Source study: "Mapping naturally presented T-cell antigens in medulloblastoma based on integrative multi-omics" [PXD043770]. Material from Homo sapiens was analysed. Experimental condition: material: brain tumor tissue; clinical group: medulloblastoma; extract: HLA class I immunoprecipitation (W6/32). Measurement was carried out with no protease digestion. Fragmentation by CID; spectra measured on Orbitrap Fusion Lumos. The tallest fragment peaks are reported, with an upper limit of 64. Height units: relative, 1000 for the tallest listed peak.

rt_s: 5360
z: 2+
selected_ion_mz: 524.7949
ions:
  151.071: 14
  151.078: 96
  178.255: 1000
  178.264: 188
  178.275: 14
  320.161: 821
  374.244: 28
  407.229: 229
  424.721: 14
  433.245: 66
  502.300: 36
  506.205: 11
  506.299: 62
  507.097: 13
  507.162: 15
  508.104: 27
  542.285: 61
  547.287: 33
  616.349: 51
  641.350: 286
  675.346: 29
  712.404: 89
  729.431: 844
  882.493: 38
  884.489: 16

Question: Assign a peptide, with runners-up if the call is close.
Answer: FIIQNIPGF
Confidence: firm
Close rivals: n/a

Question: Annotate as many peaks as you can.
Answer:
320.16 y3+
374.24 b3+
433.25 y4+
502.30 b4+
547.29 y5+
616.35 b5+
675.35 y6+
712.40 b6-NH3+
729.43 b6+
884.49 y8-NH3+